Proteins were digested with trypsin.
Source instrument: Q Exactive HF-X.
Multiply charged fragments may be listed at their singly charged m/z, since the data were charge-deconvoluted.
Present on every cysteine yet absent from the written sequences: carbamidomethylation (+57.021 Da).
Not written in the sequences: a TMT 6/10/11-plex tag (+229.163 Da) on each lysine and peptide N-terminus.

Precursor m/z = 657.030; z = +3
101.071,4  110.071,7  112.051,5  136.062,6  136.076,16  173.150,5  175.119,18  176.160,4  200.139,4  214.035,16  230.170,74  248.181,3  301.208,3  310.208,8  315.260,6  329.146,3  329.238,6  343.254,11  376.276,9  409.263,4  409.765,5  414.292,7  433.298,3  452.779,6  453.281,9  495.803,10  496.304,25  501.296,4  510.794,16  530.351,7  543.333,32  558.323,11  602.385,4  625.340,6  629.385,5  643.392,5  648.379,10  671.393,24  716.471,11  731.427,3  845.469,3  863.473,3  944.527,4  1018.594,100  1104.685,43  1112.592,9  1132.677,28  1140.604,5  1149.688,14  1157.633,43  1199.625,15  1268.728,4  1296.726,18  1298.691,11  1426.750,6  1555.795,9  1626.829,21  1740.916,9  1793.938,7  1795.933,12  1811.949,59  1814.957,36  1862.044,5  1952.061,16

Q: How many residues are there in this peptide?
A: 13 residues in total.

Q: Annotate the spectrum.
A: 175.119 -> y1 | 310.208 -> y3 2+ | 1112.592 -> y7 | 1199.625 -> y8 | 1298.691 -> y9 | 1426.750 -> y10 | 1555.795 -> y11 | 1626.829 -> y12 | 343.254 -> b1 | 414.292 -> b2 | 543.333 -> b3 | 671.393 -> b4 | 944.527 -> b7 | 602.385 -> y3-NH3 | 731.427 -> y4-NH3 | 845.469 -> y5-NH3 | 315.260 -> a1 | 329.146 -> AEQ internal | 101.071 -> immonium Q | 136.076 -> immonium Y | 230.170 -> whole tag

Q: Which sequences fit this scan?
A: LAEQVSSYNESKR
Conf.: 99%

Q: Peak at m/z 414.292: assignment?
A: The peak at m/z 414.292 belongs to b2, i.e. the first 2 residues (LA), charge 1+.

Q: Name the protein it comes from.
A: GPALPP motifs-containing protein 1 (GPALPP1, Q8IXQ4), residues 260 to 272.